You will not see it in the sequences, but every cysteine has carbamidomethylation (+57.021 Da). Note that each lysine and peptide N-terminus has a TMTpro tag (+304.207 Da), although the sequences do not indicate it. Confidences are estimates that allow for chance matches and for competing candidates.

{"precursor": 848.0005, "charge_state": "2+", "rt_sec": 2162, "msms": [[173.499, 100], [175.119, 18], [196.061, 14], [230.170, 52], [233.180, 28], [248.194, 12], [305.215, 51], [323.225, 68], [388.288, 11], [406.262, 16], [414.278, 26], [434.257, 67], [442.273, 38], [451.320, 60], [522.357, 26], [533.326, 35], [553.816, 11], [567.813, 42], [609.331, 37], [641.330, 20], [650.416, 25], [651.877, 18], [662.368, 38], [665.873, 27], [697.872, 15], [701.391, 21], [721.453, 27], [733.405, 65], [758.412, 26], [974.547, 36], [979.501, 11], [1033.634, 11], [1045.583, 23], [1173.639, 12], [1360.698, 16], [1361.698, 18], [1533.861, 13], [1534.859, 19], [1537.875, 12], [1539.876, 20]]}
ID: EVEAIQAQAK [99%]
Modifications: only the fixed ones; Molecular formula: C62[13C]14H129N15[15N]4O23; Theoretical neutral mass: 1693.9860 Da; Error: +0.3 ppm; Matched intensity: 41%; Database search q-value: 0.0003; Protein match: Spectrin beta chain, non-erythrocytic 2 (Sptbn2, Q9QWN8); Residues: 1438-1447; Order not shown by the fragments: I5-Q6
Explained peaks: y1 +K at 451.320, y2 +A at 522.357, y3 +Q at 650.416, y4 +A at 721.453, y7 +AIQ at 1033.634, b1 +E at 434.257, b2 +V at 533.326, b3 +E at 662.368, b4 +A at 733.405, b6 +IQ at 974.547, b7 +A at 1045.583, b8 +Q at 1173.639, a1 at 406.262, cleaved tag at 305.215

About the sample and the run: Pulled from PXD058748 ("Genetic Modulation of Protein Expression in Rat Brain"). The sample comes from Rattus norvegicus. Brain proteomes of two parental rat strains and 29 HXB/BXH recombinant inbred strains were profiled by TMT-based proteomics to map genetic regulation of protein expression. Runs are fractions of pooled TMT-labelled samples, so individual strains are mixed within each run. Digestion of the proteins employed trypsin. Instrument used: Orbitrap Fusion. Fragmentation used: HCD.